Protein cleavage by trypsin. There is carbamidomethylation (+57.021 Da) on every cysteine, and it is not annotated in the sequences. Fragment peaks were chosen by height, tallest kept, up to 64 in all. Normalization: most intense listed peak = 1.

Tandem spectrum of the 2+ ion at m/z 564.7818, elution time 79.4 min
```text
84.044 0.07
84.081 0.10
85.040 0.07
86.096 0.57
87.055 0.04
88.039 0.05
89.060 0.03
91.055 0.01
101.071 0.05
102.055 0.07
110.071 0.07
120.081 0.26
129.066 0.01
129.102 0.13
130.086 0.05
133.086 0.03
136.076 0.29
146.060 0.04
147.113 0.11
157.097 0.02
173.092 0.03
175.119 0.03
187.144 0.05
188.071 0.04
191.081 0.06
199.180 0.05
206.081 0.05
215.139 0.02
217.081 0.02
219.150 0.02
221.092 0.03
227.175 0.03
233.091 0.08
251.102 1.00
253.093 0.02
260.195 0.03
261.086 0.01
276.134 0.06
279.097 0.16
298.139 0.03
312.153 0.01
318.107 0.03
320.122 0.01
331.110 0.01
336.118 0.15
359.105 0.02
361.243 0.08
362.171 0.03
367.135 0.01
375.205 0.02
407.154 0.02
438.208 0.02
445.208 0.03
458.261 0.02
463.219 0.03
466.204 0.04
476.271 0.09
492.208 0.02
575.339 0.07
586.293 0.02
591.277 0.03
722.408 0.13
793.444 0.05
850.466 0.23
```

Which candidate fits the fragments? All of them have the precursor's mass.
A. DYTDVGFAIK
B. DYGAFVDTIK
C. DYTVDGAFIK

Answer B: DYGAFVDTIK. b and y ions matched: 4 for A, 11 for B and 4 for C.

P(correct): 99%
Fragment matches:
147.113  y1
260.195  y2
361.243  y3
476.271  y4
575.339  y5
722.408  y6
793.444  y7
850.466  y8
279.097  b2
336.118  b3
407.154  b4
129.102  y1-H2O
130.086  y1-NH3
458.261  y4-H2O
261.086  b2-H2O
318.107  b3-H2O
88.039  a1
251.102  a2
101.071  int. GA-CO
129.066  int. GA
187.144  int. TI-CO
215.139  int. TI
217.081  int. DT
221.092  int. YG
276.134  int. GAF
362.171  int. FVD
375.205  int. GAFV
463.219  int. FVDT
84.081  Imm-K-NH3
86.096  Imm-L/I
120.081  Imm-F
136.076  Imm-Y